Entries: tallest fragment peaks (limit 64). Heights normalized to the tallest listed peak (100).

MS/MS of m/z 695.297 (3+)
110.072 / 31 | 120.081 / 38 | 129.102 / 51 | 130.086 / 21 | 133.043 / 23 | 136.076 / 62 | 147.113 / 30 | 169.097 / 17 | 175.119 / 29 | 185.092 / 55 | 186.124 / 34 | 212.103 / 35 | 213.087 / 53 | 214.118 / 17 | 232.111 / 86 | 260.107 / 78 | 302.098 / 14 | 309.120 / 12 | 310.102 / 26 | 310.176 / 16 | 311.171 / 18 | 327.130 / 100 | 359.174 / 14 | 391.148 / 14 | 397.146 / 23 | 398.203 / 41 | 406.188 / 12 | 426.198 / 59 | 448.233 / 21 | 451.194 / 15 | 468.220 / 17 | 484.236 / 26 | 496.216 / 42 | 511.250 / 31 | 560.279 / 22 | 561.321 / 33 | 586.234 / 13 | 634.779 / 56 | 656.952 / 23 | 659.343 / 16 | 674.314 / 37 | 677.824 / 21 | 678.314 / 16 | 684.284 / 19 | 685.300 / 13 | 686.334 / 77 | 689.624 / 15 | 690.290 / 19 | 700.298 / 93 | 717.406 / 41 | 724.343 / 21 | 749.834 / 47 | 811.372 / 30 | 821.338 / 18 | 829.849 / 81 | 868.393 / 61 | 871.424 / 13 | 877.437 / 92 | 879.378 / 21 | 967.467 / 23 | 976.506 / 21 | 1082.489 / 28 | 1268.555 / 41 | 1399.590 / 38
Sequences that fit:
1) DPNVC(cam)VMGEDVGHYGGSYK, high
Modifications: carbamidomethylation on C5
Molecular formula: C88H130N24O31S2
Cleavages seen: 15 of 18
From protein: Pyruvate dehydrogenase E1 beta subunit,putative (BN1205_019750, B9Q6G0)
Protein positions: 158-176
Observed mass: 2082.869 Da
Residues the ladder does not order: G8-E9, G15-S17
Peak labels: immonium H (110.07), y(1)-H2O (129.10), y(1)-NH3 (130.09), immonium C(cam) (133.04), immonium Y (136.08), y(1) (147.11), a(2) (185.09), internal-NV-CO (186.12), internal-PN (212.10), b(2) (213.09), internal-NV (214.12), internal-VC(cam)-CO (232.11), internal-VC(cam) (260.11), internal-GED (302.10), b(3)-H2O (309.12), b(3)-NH3 (310.10), y(2) (310.18), internal-PNV (311.17), b(3) (327.13), internal-VC(cam)V (359.17), internal-C(cam)VM (391.15), a(4) (398.20), y(7)(2+) (406.19), b(4) (426.20), y(9)(2+) (484.24), y(5) (511.25), b(5) (586.23), y(12)(2+) (634.78), y(18)(3+) (656.95), y(6) (674.31), b(6) (685.30), precursor-NH3(3+) (689.62), y(13)(2+) (700.30), y(14)(2+) (749.83), y(7) (811.37), y(15)-NH3(2+) (821.34), y(15)(2+) (829.85), y(8) (868.39), y(16)(2+) (879.38), y(9) (967.47), y(10) (1082.49), y(12) (1268.56), y(13) (1399.59)

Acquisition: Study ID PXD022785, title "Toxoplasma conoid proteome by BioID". The sample under study is from Toxoplasma gondii RH. Experimental condition: strain: RH Δku80 TATi; material: tachyzoites; treatment: biotin; dose: 150 µM; time: 24 h; medium: ED1 medium in human foreskin fibroblasts; extract: streptavidin pulldown. For digestion, trypsin was used. Acquisition instrument: Q Exactive.